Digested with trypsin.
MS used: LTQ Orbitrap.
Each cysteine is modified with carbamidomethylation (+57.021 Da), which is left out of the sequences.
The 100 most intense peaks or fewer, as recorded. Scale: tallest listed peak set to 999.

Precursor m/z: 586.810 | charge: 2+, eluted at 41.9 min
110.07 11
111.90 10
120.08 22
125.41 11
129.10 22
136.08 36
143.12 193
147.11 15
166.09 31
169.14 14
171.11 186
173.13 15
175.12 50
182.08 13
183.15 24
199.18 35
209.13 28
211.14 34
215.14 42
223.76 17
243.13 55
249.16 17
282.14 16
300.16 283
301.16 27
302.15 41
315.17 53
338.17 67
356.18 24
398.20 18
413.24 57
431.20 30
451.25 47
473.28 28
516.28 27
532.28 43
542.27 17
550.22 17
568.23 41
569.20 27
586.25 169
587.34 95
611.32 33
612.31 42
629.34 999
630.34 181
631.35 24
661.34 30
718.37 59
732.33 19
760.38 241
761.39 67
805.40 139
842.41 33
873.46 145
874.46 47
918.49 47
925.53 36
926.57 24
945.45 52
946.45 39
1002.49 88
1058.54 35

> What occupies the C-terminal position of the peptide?
Arginine, i.e. R.

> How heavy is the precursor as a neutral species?
1171.605 Da. Working: subtract the proton mass 1.00728 from the m/z, then multiply by 2.

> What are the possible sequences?
1. GIELMPTAQGR: 0.99

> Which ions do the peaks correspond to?
a2 at 143.12; b2 at 171.11; y1 at 175.12; int(IE-28) at 215.14; int(IE) at 243.13; b3 at 300.16; b3 isotope at 301.16; y6(2+) at 315.17; int(PTAQ) at 398.20; b4 at 413.24; y6-18 at 611.32; y6-17 at 612.31; y6 at 629.34; y6 isotope at 630.34; y7 at 760.38; y7 isotope at 761.39; y8 at 873.46

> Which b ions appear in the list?
b2, b3 and b4.

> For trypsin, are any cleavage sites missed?
No missed cleavages.